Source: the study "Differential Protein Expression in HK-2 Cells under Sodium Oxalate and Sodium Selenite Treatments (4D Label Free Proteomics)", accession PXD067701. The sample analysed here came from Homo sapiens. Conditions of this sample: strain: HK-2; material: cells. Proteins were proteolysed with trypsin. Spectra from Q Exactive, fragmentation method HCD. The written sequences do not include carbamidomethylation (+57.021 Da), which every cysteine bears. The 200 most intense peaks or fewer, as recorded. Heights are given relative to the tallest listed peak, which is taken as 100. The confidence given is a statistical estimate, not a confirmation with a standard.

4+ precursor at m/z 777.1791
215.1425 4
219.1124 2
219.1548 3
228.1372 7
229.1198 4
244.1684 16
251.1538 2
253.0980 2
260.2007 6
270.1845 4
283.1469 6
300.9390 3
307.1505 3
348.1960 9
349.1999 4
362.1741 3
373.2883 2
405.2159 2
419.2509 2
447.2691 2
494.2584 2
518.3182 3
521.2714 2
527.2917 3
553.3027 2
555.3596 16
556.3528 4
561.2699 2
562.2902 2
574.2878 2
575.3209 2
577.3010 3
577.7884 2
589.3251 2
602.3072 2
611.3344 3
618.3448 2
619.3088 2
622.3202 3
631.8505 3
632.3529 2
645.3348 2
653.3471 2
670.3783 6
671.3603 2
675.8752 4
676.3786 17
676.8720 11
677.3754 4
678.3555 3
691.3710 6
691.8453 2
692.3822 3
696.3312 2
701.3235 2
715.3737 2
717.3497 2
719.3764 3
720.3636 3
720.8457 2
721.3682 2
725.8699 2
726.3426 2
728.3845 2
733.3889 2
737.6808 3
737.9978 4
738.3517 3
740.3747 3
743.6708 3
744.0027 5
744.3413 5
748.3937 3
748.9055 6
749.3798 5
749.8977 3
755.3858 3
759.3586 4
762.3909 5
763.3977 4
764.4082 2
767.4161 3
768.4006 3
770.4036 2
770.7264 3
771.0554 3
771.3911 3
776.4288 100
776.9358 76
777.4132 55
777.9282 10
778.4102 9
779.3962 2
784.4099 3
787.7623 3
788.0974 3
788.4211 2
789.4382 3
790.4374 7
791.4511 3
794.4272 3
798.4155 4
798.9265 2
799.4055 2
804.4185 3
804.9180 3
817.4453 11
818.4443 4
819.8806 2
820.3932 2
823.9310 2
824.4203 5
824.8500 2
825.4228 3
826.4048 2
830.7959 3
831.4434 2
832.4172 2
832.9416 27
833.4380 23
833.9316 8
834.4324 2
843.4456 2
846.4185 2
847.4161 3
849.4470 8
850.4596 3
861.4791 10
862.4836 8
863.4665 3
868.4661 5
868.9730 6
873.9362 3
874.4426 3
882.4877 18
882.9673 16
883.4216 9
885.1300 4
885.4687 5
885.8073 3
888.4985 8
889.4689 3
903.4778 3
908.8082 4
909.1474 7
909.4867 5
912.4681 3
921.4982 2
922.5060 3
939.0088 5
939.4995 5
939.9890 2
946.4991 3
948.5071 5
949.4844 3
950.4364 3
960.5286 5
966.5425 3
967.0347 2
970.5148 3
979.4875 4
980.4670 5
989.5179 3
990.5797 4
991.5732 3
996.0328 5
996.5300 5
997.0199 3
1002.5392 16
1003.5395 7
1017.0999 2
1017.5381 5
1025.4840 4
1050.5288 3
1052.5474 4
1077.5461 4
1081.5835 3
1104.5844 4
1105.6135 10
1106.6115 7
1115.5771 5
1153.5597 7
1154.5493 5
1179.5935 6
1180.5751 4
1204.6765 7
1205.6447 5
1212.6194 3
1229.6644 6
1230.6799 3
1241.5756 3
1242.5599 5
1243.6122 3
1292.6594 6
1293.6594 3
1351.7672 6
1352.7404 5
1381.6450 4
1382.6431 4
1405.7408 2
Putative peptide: APHLVGPHLGLETGNGGGVINLNAFDPTLPK
Chance of being right: 0.90
PTMs: none
Formula: C140H221N39O41
Matched intensity: 20%
Cleavages seen: 13 of 30
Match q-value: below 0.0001
Neutral mass: 3104.687 Da
Order not shown by the fragments: A1-L4, G6-G17, P27-L29, P30-K31
Annotation: y2 at 244.17, y5 at 555.36, y6 at 670.38, y7 at 817.45, y8 at 888.50, y9 at 1002.54, y11 at 1229.66, y26+++ at 863.47, b4 at 419.25, b5 at 518.32, b17++ at 804.42, b18++ at 832.94, b19++ at 882.49, b20++ at 939.01, b21++ at 996.03, y6-NH3 at 653.35, y11-NH3 at 1212.62, y16-NH3++ at 798.42, b8-H2O at 791.45, b16-NH3++ at 767.42, b18-H2O++ at 823.93, b18-NH3++ at 824.42, b19-NH3++ at 873.94, int. LVG at 270.18, b17++ iso1 at 804.92, y7 iso1 at 818.44, b18++ iso1 at 833.44, b19-NH3++ iso1 at 874.44, b21++ iso1 at 996.53, y9 iso1 at 1003.54